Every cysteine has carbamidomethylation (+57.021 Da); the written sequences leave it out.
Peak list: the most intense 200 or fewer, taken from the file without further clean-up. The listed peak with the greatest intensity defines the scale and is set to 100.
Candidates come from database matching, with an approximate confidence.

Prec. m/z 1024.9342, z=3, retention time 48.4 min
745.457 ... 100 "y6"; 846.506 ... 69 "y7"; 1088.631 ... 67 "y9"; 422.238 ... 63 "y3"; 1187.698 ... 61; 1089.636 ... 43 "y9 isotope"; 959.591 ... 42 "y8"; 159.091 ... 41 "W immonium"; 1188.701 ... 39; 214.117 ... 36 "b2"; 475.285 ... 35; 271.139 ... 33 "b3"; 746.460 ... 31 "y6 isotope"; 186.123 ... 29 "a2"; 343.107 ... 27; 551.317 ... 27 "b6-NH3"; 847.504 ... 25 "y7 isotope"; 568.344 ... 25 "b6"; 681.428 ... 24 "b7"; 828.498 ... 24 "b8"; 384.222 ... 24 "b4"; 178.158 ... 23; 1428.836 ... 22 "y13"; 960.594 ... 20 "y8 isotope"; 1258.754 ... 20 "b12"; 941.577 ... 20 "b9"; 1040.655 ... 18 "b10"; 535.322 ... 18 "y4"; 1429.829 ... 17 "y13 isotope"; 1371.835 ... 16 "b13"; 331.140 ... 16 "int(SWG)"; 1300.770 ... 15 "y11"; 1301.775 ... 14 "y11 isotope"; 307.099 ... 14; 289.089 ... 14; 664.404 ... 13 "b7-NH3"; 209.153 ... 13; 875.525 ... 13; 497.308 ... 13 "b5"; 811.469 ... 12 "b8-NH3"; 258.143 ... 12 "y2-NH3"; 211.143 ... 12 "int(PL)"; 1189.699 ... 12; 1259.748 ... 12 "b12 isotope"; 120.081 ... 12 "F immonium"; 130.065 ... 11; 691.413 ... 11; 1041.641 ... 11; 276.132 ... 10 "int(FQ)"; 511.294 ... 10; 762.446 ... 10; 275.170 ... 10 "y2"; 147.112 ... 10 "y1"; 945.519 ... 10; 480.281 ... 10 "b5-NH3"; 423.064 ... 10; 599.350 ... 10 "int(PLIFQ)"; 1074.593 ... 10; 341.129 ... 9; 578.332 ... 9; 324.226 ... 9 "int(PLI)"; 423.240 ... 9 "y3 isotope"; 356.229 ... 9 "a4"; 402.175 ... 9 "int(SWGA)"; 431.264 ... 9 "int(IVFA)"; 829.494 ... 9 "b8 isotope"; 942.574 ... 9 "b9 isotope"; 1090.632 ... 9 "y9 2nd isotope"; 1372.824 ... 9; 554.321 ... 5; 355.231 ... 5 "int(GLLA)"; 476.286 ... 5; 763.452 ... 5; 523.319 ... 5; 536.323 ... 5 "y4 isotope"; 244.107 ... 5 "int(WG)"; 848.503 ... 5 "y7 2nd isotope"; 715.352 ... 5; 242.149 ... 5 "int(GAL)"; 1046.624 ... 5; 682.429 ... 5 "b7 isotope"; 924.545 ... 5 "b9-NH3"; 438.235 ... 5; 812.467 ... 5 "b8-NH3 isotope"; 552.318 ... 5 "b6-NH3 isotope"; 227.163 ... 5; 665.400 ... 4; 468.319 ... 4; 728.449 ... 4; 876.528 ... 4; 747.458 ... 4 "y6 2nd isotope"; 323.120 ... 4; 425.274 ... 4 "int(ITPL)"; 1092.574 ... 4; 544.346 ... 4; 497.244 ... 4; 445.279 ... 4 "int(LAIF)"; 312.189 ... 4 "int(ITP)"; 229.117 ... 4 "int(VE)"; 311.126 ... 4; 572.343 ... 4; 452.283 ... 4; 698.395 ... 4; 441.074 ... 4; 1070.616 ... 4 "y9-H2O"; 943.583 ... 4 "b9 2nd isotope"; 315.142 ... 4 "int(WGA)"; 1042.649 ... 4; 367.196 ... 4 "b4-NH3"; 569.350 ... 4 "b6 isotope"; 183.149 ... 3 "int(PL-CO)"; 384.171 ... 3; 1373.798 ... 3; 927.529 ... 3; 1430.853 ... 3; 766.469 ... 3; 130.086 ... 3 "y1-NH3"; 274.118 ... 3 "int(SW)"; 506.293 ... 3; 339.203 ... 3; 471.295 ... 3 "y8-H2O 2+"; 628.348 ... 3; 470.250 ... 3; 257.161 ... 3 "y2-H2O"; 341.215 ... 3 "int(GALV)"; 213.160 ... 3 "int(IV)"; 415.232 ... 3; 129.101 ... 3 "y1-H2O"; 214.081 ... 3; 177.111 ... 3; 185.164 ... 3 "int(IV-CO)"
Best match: NVGLLAIFIVFAISWGALVEITPLIFQK
ID confidence: 0.99
Modified residues: none | Theoretical neutral mass: 3071.7827 Da | Precursor mass error: -0.6 ppm | Share of listed intensity explained: 71% | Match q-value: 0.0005 | Source protein: Cytochrome c oxidase, subunit CcoO (VC_1441, Q9KS20) | Protein positions: 15-42 | Protein's organism: Vibrio cholerae | Precursor neutral mass: 3071.781 Da | Order taken from the database: N1-V2, F11-A12, S14-W15, G16-A17, L18-V19, P23-L24

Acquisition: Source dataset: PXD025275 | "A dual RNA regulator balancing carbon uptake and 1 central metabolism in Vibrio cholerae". Origin (species): Vibrio cholerae O1 biovar El Tor str. N16961. Conditions of this sample: material: cell lysate immunoprecipitate; genotype: wild type with SPA-tagged vcdP over-expression plasmid; treatment: anti-FLAG pull-down; medium: LB; time: mid-log phase. The peptides come from proteins digested with trypsin. Setup: Q Exactive Plus, HCD.